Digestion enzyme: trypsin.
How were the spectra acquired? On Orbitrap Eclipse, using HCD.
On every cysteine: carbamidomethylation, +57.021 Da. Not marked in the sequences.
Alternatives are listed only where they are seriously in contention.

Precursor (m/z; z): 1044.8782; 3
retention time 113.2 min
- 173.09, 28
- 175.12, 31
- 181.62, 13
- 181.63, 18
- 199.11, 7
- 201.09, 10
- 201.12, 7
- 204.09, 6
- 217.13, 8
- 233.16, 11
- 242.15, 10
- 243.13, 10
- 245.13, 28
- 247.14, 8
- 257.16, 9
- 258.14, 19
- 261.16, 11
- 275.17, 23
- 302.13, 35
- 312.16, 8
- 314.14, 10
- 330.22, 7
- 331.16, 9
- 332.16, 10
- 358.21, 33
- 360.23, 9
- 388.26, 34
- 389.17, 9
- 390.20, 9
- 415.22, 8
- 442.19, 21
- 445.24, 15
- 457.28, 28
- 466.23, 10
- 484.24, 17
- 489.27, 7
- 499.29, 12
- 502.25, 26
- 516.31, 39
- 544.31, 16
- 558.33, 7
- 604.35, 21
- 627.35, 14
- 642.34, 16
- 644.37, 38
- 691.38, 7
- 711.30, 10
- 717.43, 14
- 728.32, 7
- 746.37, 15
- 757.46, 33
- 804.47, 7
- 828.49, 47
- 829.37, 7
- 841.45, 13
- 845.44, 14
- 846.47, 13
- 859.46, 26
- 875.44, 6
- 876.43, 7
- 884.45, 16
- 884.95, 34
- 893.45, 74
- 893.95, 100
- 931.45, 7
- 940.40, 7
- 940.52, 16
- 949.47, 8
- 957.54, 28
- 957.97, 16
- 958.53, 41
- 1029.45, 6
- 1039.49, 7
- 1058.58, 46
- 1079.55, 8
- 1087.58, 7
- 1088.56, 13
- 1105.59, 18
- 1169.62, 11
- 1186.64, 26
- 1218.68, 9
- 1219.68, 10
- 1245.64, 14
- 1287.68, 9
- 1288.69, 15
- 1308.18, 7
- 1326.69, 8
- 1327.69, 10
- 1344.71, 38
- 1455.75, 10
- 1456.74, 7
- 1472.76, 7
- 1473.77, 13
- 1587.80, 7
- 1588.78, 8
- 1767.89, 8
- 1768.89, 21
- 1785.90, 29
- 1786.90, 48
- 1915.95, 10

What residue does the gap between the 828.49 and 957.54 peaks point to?
The match is glutamate (E): gap 129.05, residue mass 129.04.

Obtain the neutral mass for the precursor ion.
3131.613 Da. Working: subtract the proton mass 1.00728 from the m/z, then multiply by 3.

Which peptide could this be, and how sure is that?
TAELSPFIVFIEPTDQGTQTEALQQLQK
Match probability: 99%

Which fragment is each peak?
893.95: y16^2+ iso1; 893.45: y16^2+; 1786.90: y16 iso1; 828.49: y7; 1058.58: y9; 958.53: b9; 516.31: y4; 644.37: y5; 1344.71: y12; 302.13: b3; 884.95: y16-NH3^2+; 388.26: y3; 757.46: y6; 358.21: int PFI; 1785.90: y16; 245.13: int PF; 173.09: b2; 457.28: int PFIV; 957.54: y8; 1186.64: y10; 859.46: b8; 502.25: b5; 275.17: y2; 604.35: int PFIVF; 442.19: int PTDQ; 1768.89: y16-NH3; 258.14: y2-NH3; 1105.59: b10; 484.24: b5-H2O; 884.45: y16-H2O^2+; 957.97: y17^2+; 940.52: b9-H2O; 746.37: b7; 445.24: int LSPF; 627.35: y5-NH3; 717.43: int PFIVFI; 841.45: b8-H2O; 1473.77: y13 iso1; 499.29: y4-NH3; 233.16: int FI-CO; 261.16: int FI; 1169.62: y10-NH3; 1327.69: y12-NH3; 314.14: int PTD; 242.15: int LQ; 1219.68: b11 iso1; 243.13: int EL; 332.16: int SPF; 201.09: int AE; 1455.75: y13-NH3; 390.20: int FIE; 331.16: int TQT; 360.23: int FIV; 257.16: y2-H2O; 1287.68: y11; 1218.68: b11; 415.22: b4; 1326.69: y12-H2O; 949.47: y17-NH3^2+; 1767.89: y16-H2O; 247.14: int VF; 217.13: int PF-CO; 1472.76: y13; 1587.80: y14; 201.12: int LS; 1087.58: b10-H2O; 489.27: int VFIE; 199.11: int PT

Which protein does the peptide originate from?
55 kDa erythrocyte membrane protein (Mpp1, G3HV90), residues 390 to 417 (other genes whose proteins hold it: 1).